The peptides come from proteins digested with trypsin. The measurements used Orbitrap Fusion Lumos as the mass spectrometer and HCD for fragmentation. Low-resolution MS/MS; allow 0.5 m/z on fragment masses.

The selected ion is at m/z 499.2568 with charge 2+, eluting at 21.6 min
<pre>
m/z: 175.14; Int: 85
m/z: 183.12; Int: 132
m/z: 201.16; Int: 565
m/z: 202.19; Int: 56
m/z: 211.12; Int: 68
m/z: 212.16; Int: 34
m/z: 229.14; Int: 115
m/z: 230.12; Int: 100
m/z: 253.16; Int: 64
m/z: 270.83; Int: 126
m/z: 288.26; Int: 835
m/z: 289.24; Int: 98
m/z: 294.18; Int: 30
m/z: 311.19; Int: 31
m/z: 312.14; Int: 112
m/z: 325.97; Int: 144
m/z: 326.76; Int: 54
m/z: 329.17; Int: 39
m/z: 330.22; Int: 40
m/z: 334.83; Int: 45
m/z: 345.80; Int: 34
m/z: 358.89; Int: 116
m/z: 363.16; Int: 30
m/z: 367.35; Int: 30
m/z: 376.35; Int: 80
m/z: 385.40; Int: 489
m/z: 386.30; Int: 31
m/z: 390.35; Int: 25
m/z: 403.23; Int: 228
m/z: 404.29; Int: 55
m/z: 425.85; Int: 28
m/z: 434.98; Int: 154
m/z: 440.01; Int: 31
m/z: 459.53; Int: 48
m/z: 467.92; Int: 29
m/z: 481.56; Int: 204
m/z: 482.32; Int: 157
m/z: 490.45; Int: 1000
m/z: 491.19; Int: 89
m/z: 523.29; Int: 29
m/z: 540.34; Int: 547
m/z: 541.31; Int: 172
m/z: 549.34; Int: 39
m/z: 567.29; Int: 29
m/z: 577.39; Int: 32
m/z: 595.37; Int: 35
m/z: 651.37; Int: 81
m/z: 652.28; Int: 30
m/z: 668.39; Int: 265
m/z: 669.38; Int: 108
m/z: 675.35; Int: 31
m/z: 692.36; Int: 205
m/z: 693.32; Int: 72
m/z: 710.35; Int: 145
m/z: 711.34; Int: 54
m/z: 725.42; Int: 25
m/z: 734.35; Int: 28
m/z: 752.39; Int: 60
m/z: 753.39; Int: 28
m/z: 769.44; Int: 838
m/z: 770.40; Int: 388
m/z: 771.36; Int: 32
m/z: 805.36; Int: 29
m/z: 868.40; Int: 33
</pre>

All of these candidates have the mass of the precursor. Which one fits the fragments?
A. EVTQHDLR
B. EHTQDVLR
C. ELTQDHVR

A fits best. Matched fragment ions of the b and y series: 15 for A, 5 for B and 4 for C.

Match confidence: 0.99
Annotated peaks: 175.14 = y1 | 201.16 = a2 | 211.12 = b2-H2O | 229.14 = b2 | 270.83 = y4^2+ | 288.26 = y2 | 312.14 = b3-H2O | 330.22 = b3 | 334.83 = y5^2+ | 376.35 = y6-H2O^2+ | 385.40 = y6^2+ | 403.23 = y3 | 404.29 = y3 isotope | 434.98 = y7^2+ | 490.45 = precursor-H2O^2+ | 523.29 = y4-NH3 | 540.34 = y4 | 541.31 = y4 isotope | 567.29 = a5 | 577.39 = b5-H2O | 595.37 = b5 | 651.37 = y5-NH3 | 652.28 = y5-NH3 isotope | 668.39 = y5 | 669.38 = y5 isotope | 692.36 = b6-H2O | 710.35 = b6 | 711.34 = b6 isotope | 752.39 = y6-NH3 | 753.39 = y6-NH3 isotope | 769.44 = y6 | 770.40 = y6 isotope | 805.36 = b7-H2O